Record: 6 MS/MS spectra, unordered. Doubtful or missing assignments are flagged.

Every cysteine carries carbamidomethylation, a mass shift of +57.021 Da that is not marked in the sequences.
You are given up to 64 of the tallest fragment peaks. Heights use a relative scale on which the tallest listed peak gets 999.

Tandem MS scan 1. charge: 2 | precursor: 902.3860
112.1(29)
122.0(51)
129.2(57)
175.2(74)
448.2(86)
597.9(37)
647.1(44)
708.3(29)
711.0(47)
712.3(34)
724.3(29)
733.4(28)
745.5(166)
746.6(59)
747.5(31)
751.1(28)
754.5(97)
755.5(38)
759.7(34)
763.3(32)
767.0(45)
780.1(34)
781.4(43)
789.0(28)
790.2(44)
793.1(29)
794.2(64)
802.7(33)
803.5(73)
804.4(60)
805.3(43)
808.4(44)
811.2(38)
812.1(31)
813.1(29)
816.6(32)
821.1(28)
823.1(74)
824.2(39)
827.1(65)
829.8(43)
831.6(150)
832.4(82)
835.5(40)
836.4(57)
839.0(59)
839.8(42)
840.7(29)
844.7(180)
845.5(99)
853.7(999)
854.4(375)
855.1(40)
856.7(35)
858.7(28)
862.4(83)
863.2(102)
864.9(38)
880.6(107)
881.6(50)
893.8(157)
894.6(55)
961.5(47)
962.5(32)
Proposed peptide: TPSPES[Phospho]HRSPAEGSER - 45% or TPSPESHRS[Phospho]PAEGSER - 35% or TPS[Phospho]PESHRSPAEGSER - 5% or T[Phospho]PSPESHRSPAEGSER - 5%
Protein match: Microtubule-associated protein 1S (MAP1S, Q66K74)
Measured neutral mass: 1802.757 Da
Interpreted peaks for the first candidate: [(175.2, "y1"), (448.2, "y4"), (745.5, "y7"), (746.6, "y7 isotope"), (754.5, "y14-H3PO4^2"), (832.4, "y8"), (853.7, "prec-H3PO4^2"), (893.8, "prec-H2O^2"), (961.5, "b9-H3PO4"), (962.5, "b9-H3PO4 isotope")]

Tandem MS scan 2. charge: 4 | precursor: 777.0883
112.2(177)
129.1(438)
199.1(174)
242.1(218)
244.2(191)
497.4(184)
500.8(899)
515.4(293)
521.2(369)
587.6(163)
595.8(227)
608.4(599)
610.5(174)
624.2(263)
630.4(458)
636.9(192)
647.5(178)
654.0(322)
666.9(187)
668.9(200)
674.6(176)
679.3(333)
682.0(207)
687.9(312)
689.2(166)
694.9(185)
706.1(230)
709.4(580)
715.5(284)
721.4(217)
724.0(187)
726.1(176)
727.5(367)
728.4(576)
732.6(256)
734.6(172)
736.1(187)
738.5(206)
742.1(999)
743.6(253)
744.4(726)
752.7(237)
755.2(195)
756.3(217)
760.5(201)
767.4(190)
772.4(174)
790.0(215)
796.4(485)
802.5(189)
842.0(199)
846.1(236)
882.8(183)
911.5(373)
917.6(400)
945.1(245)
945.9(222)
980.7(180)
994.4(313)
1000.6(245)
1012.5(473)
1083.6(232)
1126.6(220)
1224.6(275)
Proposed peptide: no confident match
Measured neutral mass: 3104.324 Da

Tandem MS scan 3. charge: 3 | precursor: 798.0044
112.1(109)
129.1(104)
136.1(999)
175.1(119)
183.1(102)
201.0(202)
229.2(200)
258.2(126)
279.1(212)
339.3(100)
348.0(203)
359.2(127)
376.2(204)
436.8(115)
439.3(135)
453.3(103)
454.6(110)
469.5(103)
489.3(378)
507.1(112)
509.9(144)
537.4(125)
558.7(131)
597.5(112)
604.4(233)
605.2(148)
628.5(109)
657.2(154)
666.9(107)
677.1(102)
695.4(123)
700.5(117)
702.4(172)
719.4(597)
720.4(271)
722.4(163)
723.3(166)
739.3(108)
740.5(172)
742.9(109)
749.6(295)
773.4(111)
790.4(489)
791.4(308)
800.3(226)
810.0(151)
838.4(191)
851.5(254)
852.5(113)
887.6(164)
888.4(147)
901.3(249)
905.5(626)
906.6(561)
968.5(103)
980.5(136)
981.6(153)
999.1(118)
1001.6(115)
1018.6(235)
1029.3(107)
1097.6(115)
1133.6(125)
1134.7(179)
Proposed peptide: VWTS[Phospho]GQVEEYDLDADDINSR - 65% or VWT[Phospho]SGQVEEYDLDADDINSR - 30%
Protein match: Aquaporin-1 (AQP1, P29972)
Measured neutral mass: 2390.991 Da
Interpreted peaks for the first candidate: [(136.1, "immonium Y"), (175.1, "y1"), (258.2, "a2"), (359.2, "a3 or y3-NH3"), (376.2, "y3"), (453.3, "y8^2"), (489.3, "y4"), (509.9, "y9^2"), (604.4, "y5"), (695.4, "b12-H3PO4^2"), (702.4, "y6-NH3"), (719.4, "y6"), (720.4, "y6 isotope"), (739.3, "b6"), (740.5, "b7-H3PO4"), (773.4, "y7-NH3"), (790.4, "y7"), (791.4, "y7 isotope"), (838.4, "b7"), (905.5, "y8"), (1018.6, "y9"), (1133.6, "y10")]

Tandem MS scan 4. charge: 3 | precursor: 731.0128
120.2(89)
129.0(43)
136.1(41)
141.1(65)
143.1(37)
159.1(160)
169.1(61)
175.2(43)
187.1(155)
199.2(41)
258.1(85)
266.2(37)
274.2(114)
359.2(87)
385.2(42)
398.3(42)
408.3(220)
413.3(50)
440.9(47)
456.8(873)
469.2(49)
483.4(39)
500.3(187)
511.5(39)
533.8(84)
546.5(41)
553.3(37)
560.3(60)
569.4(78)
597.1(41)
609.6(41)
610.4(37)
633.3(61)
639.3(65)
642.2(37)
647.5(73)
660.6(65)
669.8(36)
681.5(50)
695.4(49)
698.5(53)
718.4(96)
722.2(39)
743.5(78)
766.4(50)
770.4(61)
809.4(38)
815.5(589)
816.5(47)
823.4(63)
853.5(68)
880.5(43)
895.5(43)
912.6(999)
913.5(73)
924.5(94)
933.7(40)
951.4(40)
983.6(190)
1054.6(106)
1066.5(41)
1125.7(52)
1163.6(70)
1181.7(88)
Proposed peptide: SVATGPM[Oxidation]T[Phospho]PQAAAPPAFPEVR - 95%
Molecular formula: C93H148N25O32PS
Error: -0.7 ppm
Explained intensity: 72%
Protein match: G protein-regulated inducer of neurite outgrowth 1 (GPRIN1, Q7Z2K8)
Measured neutral mass: 2190.017 Da
Interpreted peaks: [(120.2, "immonium F"), (159.1, "a2"), (169.1, "b2-H2O"), (175.2, "y1"), (187.1, "b2"), (258.1, "b3"), (274.2, "y2"), (359.2, "b4"), (398.3, "b5-H2O"), (408.3, "y7^2"), (456.8, "y8^2"), (500.3, "y4"), (533.8, "b10^2"), (560.3, "b11-H2O^2"), (569.4, "b11^2"), (647.5, "y5"), (718.4, "y6"), (766.4, "y14^2"), (815.5, "y7"), (816.5, "y7 isotope"), (823.4, "b8-H2O"), (912.6, "y8"), (913.5, "y8 isotope"), (983.6, "y9"), (1054.6, "y10"), (1066.5, "b10"), (1125.7, "y11")]

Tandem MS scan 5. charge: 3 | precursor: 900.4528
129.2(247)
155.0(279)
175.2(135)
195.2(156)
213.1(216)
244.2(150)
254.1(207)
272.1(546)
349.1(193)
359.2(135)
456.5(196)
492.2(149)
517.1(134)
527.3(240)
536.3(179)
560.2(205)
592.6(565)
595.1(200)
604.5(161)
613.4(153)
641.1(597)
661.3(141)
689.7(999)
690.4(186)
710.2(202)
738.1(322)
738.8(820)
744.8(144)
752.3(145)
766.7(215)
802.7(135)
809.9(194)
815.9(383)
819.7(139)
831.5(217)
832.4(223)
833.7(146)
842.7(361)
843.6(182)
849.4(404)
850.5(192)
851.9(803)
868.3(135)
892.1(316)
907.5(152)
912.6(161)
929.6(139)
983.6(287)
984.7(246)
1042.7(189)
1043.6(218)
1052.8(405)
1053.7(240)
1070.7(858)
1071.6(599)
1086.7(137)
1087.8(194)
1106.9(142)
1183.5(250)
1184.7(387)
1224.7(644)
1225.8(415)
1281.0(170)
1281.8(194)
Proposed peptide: RPPPGPAPAAASPGPPPPAS[Phospho]PPGAPASPR - 98%
Molecular formula: C118H184N35O36P
Error: -0.6 ppm
Explained intensity: 51%
Protein match: Potassium/sodium hyperpolarization-activated cyclic nucleotide-gated channel 2 (HCN2, Q9UL51)
Measured neutral mass: 2698.337 Da
Interpreted peaks: [(129.2, "a1"), (175.2, "y1"), (254.1, "b2"), (272.1, "y2"), (359.2, "y3"), (527.3, "y5"), (661.3, "b15^2"), (689.7, "y15-H3PO4^2 or y14^2"), (710.2, "b16^2"), (738.8, "y15^2"), (766.7, "y17-H3PO4^2 or y16^2"), (831.5, "y9-H2O"), (832.4, "y9-NH3"), (833.7, "b19-H2O^2"), (842.7, "b19^2"), (849.4, "y9"), (850.5, "y9 isotope"), (912.6, "b10"), (983.6, "b11"), (1042.7, "b23-H2O^2 or a12"), (1070.7, "b12"), (1071.6, "b12 isotope"), (1086.7, "y12-H3PO4 or b25-H3PO4^2"), (1184.7, "y12"), (1224.7, "b14"), (1225.8, "b14 isotope"), (1281.8, "y13")]

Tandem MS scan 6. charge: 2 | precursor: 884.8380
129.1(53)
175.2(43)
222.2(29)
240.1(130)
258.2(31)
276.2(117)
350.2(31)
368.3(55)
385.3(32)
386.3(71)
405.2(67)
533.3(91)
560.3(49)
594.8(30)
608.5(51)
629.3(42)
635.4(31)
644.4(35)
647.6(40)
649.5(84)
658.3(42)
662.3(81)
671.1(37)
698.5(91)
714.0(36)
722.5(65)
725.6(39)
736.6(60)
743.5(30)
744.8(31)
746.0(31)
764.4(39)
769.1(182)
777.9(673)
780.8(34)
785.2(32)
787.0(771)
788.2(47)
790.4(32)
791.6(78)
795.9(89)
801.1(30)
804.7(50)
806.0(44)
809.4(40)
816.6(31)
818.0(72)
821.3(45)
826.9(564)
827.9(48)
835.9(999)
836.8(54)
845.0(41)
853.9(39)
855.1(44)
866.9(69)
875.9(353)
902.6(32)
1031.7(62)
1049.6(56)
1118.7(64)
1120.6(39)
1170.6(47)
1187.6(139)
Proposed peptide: EKQS[Phospho]S[Phospho]EEEEKETR - 99%
Molecular formula: C63H107N19O36P2
Error: +0.7 ppm
Explained intensity: 35%
Protein match: Zinc transporter SLC39A7 (SLC39A7, Q92504)
Measured neutral mass: 1767.661 Da
Interpreted peaks: [(175.2, "y1"), (240.1, "b2-H2O"), (276.2, "y2"), (368.3, "b3-H2O"), (386.3, "b3"), (405.2, "y3"), (533.3, "y4"), (644.4, "y5-H2O"), (662.3, "y5"), (698.5, "b11-H3PO4^2"), (821.3, "a6"), (835.9, "prec-H3PO4^2"), (875.9, "prec-H2O^2"), (1049.6, "y8"), (1118.7, "y9-H3PO4")]

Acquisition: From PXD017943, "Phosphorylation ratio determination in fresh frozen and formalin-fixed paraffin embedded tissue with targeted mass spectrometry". Sample from Homo sapiens. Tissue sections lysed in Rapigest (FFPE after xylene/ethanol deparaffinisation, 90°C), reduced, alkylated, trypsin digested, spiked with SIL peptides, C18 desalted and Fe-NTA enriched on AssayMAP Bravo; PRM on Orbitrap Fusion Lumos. Instrument of acquisition: Orbitrap Fusion Lumos. Low-resolution MS/MS; allow 0.5 m/z on fragment masses.